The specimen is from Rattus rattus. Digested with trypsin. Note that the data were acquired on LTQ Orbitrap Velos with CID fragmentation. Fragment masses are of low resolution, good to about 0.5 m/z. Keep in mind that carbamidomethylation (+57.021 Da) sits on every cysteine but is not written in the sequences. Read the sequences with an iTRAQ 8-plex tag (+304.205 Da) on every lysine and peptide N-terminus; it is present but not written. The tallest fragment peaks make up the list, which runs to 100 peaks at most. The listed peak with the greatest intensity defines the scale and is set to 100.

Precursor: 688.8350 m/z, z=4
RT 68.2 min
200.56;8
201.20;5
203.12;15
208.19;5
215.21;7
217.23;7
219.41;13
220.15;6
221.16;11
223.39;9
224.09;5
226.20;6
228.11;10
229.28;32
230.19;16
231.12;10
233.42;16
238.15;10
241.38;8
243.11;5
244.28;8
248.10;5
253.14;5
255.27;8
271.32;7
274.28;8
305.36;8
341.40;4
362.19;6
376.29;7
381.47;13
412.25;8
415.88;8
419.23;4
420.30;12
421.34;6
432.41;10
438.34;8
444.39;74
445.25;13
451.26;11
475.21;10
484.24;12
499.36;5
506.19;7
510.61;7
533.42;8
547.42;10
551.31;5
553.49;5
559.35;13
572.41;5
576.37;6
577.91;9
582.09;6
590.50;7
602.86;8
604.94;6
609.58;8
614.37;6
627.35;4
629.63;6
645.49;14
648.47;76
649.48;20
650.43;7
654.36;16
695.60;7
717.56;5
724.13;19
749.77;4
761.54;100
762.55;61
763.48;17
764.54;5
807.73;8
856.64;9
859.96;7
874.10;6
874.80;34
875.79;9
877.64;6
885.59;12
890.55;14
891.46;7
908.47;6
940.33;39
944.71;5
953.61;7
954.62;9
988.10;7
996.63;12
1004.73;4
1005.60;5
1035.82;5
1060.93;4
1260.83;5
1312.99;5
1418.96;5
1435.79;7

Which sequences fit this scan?
* DIDLICSNALEYNPDRDPGDR | almost certain, 99%

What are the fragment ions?
444.39 is y4, 559.35 is y5, 602.86 is y10²⁺, 724.13 is y12²⁺, 859.96 is y15²⁺, 940.33 is y16²⁺, 996.63 is y17²⁺, 420.30 is b1, 533.42 is b2, 648.47 is b3, 761.54 is b4, 381.47 is b4²⁺, 874.80 is b5, 856.64 is b5-H2O or b12²⁺, 445.25 is y4 13C, 649.48 is b3 13C, 762.55 is b4 13C, 875.79 is b5 13C

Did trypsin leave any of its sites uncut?
1 left uncut: after R16.

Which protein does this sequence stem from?
ATPase family AAA domain-containing protein 2 (Atad2, A0A8I5ZNS1, Rattus norvegicus), residues 1037 to 1057.

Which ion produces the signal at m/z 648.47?
The peak at m/z 648.47 is b3: the first 3 residues (DID), charge 1+.

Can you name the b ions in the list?
b1, b2, b3, b4 and b5.